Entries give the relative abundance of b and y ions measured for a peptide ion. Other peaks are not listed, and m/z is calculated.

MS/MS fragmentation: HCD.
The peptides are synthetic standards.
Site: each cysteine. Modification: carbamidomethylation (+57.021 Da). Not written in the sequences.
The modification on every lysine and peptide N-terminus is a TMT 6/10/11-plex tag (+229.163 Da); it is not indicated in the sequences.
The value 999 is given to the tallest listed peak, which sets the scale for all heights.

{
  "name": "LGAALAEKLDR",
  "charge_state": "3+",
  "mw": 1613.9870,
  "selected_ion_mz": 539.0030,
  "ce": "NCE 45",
  "peaks": [[175.119,999,"y1"],[290.146,60,"y2"],[343.254,160,"b1"],[380.748,100,"y4 2+"],[400.276,150,"b2"],[403.230,50,"y3"],[445.269,20,"y5 2+"],[471.313,290,"b3"],[480.787,30,"y6 2+"],[537.329,20,"y7 2+"],[542.350,390,"b4"],[572.848,20,"y8 2+"],[606.889,60,"b8 2+"],[608.367,20,"y9 2+"],[636.877,90,"y10 2+"],[655.434,150,"b5"],[720.945,70,"b10 2+"],[726.471,70,"b6"],[760.488,30,"y4"],[855.514,50,"b7"],[889.530,20,"y5"],[960.568,40,"y6"],[1073.652,30,"y7"],[1144.689,20,"y8"],[1272.747,20,"y10"]]
}

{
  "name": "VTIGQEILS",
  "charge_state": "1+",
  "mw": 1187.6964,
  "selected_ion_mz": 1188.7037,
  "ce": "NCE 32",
  "peaks": [[329.239,230,"b1"],[430.286,340,"b2"],[543.370,310,"b3"],[600.392,210,"b4"],[728.450,310,"b5"],[857.493,999,"b6"],[860.472,20,"y8"],[970.577,669,"b7"],[1083.661,400,"b8"]]
}

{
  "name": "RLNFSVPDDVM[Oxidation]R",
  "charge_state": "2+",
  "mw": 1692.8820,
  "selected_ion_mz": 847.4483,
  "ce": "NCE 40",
  "peaks": [[175.119,999,"y1"],[386.271,324,"b1"],[421.223,108,"y3"],[473.787,162,"b6 2+"],[499.355,54,"b2"],[536.250,54,"y4"],[579.827,122,"b8 2+"],[613.398,81,"b3"],[637.341,823,"b9 2+"],[686.875,54,"b10 2+"],[760.467,54,"b4"],[847.499,378,"b5"],[946.567,257,"b6"],[1158.647,648,"b8"],[1273.674,904,"b9"],[1372.742,40,"b10"]]
}

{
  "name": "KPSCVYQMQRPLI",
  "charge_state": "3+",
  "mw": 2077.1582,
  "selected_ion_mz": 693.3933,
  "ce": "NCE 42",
  "peaks": [[132.102,40,"y1"],[245.186,120,"y2"],[294.218,470,"b1 2+"],[342.239,230,"y3"],[386.260,230,"b3 2+"],[466.275,999,"b4 2+"],[498.340,130,"y4"],[515.810,789,"b5 2+"],[587.428,599,"b1"],[597.341,739,"b6 2+"],[626.398,140,"y5"],[661.371,699,"b7 2+"],[726.891,130,"b8 2+"],[757.439,290,"y6"],[771.513,40,"b3"],[790.920,110,"b9 2+"],[885.497,260,"y7"],[931.544,50,"b4"],[1030.612,80,"b5"],[1048.561,340,"y8"],[1147.629,120,"y9"],[1193.675,50,"b6"],[1307.660,60,"y10"],[1321.734,50,"b7"],[1394.692,70,"y11"],[1491.745,340,"y12"]]
}

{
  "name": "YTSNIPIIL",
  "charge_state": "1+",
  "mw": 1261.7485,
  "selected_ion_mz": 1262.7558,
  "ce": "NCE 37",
  "peaks": [[245.186,30,"y2"],[393.234,220,"b1"],[455.323,20,"y4"],[494.281,150,"b2"],[581.313,270,"b3"],[695.356,999,"b4"],[808.440,220,"b5"],[905.493,30,"b6"],[1018.577,20,"b7"]]
}

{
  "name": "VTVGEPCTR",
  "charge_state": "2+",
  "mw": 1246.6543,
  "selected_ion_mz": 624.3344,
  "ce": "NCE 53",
  "peaks": [[175.119,999,"y1"],[276.167,310,"y2"],[329.239,929,"b1"],[430.286,819,"b2"],[436.197,40,"y3"],[529.355,270,"b3"],[533.250,519,"y4"],[586.376,460,"b4"],[715.419,140,"b5"],[719.314,30,"y6"],[818.383,10,"y7"],[919.430,20,"y8"]]
}

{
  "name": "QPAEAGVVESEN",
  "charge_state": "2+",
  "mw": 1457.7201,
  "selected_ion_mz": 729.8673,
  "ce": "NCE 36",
  "peaks": [[133.061,220,"y1"],[262.103,40,"y2"],[349.135,60,"y3"],[358.229,340,"b1"],[455.282,10,"b2"],[526.319,90,"b3"],[655.361,260,"b4"],[726.398,180,"b5"],[783.420,999,"b6"],[882.488,939,"b7"],[981.557,260,"b8"],[1110.599,150,"b9"],[1197.631,30,"b10"]]
}

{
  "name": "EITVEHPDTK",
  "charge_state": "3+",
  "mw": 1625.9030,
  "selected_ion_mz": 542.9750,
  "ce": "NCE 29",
  "peaks": [[345.205,619,"y4 2+"],[359.213,20,"b1"],[376.276,50,"y1"],[413.735,170,"y5 2+"],[469.761,679,"b6 2+"],[472.297,30,"b2"],[477.323,270,"y2"],[478.256,20,"y6 2+"],[518.287,20,"b7 2+"],[573.345,100,"b3"],[575.801,100,"b8 2+"],[592.350,190,"y3"],[626.325,10,"b9 2+"],[634.856,20,"y9 2+"],[672.413,160,"b4"],[689.403,999,"y4"],[801.456,839,"b5"],[826.462,20,"y5"],[938.514,240,"b6"]]
}

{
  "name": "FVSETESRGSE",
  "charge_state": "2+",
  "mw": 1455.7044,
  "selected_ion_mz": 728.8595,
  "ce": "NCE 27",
  "peaks": [[148.060,90,"y1"],[235.092,70,"y2"],[292.114,90,"y3"],[377.239,519,"b1"],[476.307,430,"b2"],[535.247,999,"y5"],[563.339,110,"b3"],[583.306,549,"b8 2+"],[611.817,70,"b9 2+"],[655.333,220,"b10 2+"],[692.382,410,"b4"],[765.337,320,"y7"],[793.429,140,"b5"],[894.380,60,"y8"],[922.472,729,"b6"],[981.412,430,"y9"],[1009.504,90,"b7"],[1080.480,420,"y10"]]
}

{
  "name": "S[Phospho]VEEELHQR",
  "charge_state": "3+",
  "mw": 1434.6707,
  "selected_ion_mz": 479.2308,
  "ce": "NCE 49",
  "peaks": [[175.119,999,"y1"],[220.622,569,"y3 2+"],[277.164,30,"y4 2+"],[303.178,909,"y2"],[397.169,470,"b1"],[440.236,809,"y3"],[496.237,40,"b2"],[553.320,320,"y4"],[625.280,160,"b3"],[682.363,110,"y5"],[754.322,80,"b4"],[811.406,70,"y6"],[940.448,20,"y7"]]
}